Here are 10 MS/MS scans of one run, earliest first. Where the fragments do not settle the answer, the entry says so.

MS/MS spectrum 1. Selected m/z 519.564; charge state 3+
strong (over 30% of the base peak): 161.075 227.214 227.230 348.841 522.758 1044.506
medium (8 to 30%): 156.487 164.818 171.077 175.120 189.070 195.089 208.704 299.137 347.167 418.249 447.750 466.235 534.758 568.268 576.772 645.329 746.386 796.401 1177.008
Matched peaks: none
Best match: none found

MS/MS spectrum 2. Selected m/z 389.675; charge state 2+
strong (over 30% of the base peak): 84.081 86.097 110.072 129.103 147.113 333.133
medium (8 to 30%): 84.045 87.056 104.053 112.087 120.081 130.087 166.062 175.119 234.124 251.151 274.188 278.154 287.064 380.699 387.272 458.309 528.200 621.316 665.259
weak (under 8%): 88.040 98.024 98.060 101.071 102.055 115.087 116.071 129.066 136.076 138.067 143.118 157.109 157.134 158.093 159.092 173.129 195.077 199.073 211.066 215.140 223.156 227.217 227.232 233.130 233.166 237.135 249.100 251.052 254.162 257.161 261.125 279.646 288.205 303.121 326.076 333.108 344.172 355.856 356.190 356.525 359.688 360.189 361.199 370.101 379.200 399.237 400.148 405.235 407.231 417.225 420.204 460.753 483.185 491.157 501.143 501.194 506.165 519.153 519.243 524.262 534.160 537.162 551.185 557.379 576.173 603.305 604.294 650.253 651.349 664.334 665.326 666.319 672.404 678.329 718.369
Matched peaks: none
Best match: no confident match

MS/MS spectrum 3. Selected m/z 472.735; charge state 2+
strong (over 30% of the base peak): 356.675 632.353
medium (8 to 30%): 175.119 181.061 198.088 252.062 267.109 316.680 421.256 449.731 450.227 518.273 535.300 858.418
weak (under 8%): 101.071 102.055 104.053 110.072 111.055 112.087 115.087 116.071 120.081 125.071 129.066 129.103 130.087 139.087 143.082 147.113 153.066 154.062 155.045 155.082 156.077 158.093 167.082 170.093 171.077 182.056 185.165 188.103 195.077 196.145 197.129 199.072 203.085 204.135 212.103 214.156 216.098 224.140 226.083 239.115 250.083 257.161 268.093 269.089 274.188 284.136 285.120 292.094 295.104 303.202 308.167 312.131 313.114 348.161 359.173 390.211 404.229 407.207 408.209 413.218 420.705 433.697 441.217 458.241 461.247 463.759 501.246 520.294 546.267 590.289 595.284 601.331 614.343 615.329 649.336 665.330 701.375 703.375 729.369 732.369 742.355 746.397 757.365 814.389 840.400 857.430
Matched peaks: none
Best match: not identified

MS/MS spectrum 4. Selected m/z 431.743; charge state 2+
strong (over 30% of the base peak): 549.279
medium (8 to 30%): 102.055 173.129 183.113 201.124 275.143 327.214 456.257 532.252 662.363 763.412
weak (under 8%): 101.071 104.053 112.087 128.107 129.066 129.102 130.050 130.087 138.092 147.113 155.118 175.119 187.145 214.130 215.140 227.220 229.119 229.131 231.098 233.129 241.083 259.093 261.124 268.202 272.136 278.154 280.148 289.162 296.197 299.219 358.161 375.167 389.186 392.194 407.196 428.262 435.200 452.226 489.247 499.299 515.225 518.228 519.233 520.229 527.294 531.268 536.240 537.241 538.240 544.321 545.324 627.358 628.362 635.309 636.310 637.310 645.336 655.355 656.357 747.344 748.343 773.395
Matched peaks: y1 = 175.119, y2 = 289.162, y3 = 452.226, y4 = 549.279, y4(2+) = 275.143, y5 = 662.363, y6 = 763.412, b2 = 201.124, y2-NH3 = 272.136, y3-NH3 = 435.200, y4-H2O = 531.268, y4-NH3 = 532.252, y5-NH3 = 645.336, b2-H2O = 183.113, b3-H2O = 296.197, a2 = 173.129, int TI-CO = 187.145, int TI = 215.140, int PY-CO = 233.129, int PY = 261.124, int PYN = 375.167, immonium R-NH3 = 112.087
Best match: VTIPYNR (prob. 98%)
PTMs: none
From protein: Embryonic polyadenylate-binding protein 2 isoform X1 (pabpn1l, A0A8M9QC75)
Probable co-eluting peptide: RGLEAQVEEMK (3+, m/z 430.56): y1 = 147.113, b2 = 214.130, y2 = 278.154, b3 = 327.214, y3 = 407.196, b4 = 456.257, b5 = 527.294, y4 = 536.240, y5 = 635.309, b6 = 655.355

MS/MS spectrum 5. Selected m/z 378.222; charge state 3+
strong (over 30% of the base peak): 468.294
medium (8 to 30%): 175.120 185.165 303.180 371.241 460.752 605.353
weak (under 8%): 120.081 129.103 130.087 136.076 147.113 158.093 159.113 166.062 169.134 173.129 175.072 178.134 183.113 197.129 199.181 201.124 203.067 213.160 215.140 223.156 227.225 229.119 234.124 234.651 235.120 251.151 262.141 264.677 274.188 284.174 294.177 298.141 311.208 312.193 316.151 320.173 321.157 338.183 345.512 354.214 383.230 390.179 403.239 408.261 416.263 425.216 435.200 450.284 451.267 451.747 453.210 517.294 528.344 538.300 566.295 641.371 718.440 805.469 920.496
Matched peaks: none
Best match: unknown

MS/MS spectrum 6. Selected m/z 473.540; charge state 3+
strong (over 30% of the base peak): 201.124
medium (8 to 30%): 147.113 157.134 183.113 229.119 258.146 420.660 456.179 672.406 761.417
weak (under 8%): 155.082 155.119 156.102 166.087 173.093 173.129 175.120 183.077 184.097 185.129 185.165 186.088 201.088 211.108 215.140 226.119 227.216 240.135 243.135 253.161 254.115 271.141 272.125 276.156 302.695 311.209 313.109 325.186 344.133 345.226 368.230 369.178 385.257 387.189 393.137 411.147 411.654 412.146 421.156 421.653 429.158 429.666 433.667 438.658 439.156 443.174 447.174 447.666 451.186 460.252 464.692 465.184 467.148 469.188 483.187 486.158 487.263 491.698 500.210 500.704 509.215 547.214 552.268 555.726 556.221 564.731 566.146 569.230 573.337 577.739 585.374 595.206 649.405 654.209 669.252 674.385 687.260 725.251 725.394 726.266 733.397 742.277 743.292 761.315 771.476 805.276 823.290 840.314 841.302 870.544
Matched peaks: none
Best match: none found

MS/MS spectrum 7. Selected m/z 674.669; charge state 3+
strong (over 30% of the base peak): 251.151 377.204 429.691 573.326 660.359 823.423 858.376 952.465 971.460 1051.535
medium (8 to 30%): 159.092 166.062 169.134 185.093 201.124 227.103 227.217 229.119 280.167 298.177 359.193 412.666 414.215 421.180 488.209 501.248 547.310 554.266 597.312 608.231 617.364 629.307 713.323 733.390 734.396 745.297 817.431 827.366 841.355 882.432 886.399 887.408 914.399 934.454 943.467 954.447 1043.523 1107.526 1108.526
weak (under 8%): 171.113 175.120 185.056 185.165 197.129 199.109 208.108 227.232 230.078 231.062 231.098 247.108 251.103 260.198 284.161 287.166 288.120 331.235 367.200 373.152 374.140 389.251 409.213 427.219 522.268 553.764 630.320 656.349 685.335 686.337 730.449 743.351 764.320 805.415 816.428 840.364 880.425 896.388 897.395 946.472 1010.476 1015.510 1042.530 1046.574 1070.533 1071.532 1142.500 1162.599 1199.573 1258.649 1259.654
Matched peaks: none
Best match: unidentified
Several fragments fit a peptide of similar m/z: DDTRPGANSPEM[+15.9949]WSEAIK (3+, m/z 673.98): b2 = 231.062, y2 = 260.198, y3 = 331.235, b4 = 488.209, y5 = 547.310, b7 = 713.323, y6 = 733.390, b8 = 827.366, y7 = 880.425, b9 = 914.399

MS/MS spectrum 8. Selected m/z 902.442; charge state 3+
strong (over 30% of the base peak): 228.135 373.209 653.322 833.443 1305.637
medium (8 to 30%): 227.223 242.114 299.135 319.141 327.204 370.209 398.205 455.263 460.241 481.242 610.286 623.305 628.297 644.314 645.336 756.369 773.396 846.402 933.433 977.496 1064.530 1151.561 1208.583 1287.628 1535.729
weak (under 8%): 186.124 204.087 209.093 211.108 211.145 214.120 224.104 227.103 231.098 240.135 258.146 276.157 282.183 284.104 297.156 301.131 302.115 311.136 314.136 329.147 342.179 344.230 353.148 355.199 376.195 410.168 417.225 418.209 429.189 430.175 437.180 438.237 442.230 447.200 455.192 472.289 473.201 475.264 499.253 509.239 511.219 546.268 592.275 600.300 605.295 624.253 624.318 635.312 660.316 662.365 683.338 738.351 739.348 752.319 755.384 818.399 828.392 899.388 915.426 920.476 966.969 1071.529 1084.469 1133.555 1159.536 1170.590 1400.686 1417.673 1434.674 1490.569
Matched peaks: none
Best match: unidentified

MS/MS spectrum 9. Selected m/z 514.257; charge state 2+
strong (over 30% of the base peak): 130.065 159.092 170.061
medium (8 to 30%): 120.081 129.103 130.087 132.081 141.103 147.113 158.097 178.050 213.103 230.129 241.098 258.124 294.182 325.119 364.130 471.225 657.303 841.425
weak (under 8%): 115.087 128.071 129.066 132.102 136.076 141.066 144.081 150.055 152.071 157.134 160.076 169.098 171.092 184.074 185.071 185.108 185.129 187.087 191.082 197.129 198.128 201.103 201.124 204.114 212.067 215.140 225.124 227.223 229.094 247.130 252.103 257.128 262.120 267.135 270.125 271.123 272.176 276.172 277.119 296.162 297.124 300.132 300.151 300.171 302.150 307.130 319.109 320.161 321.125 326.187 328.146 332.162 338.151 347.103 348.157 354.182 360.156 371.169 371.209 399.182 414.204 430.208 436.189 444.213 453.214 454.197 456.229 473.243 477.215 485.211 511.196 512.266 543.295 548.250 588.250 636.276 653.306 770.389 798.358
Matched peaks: none
Best match: none found

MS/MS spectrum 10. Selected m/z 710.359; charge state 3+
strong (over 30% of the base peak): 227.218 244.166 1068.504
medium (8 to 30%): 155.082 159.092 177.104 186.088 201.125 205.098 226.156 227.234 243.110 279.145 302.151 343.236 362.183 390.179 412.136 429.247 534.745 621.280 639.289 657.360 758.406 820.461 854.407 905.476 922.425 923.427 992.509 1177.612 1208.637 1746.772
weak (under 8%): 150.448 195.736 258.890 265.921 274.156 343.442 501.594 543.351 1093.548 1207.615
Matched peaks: none
Best match: unassigned
Several fragments fit a peptide of similar m/z: HWLDSPWPGFFTLDGQPK (3+, m/z 710.02): y2 = 244.166, y4 = 429.247, b5 = 639.289, y6 = 657.360, y7 = 758.406, y8 = 905.476, b7 = 922.425

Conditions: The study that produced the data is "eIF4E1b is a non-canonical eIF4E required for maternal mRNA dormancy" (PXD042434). The sample was prepared from Danio rerio. Proteins were proteolysed with trypsin. Method used for fragmentation: HCD.